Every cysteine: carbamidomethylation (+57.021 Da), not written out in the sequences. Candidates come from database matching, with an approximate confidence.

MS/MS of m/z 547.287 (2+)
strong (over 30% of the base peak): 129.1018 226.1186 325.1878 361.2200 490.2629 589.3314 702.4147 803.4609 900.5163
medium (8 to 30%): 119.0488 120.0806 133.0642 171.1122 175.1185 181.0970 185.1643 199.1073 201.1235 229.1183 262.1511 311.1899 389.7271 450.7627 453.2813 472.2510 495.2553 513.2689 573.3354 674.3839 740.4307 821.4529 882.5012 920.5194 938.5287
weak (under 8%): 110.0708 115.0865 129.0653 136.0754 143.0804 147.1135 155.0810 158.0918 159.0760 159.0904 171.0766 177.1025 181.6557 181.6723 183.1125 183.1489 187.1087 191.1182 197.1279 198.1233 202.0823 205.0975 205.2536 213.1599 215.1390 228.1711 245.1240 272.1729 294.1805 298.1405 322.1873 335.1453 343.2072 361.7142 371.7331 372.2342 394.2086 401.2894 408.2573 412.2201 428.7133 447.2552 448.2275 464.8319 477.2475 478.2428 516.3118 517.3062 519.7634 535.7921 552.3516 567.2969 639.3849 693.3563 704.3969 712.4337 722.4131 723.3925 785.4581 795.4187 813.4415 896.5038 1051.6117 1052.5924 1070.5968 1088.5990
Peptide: ASNFTGDLLR (very likely)
Matched intensity: 11% | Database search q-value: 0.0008 | Precursor neutral mass: 1092.559 Da | Order not fixed by the main ion series: A1-S2
Ions assigned: {"175.1185": "y1", "674.3839": "y6", "120.0806": "immonium F", "573.3354": "y5", "821.4529": "y7", "245.1240": "a3", "401.2894": "y3", "158.0918": "y1-NH3", "516.3118": "y4", "159.0760": "b2"}
Probable co-eluting peptide: KVPQVSTPTLVEVSR (3+), giving b2 228.1711, y2 262.1511, y3 361.2200, b4 453.2813, y4 490.2629, b5 552.3516, y5 589.3314, b6 639.3849, y6 702.4147, b7 740.4307, y7 803.4609, y8 900.5163, b9 938.5287, b10 1051.6117, y10 1088.5990

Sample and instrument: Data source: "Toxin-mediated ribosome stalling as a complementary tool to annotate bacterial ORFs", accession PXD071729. Organism(s): Mycobacterium tuberculosis H37Rv. Proteins were digested with trypsin. Acquired on Orbitrap Eclipse.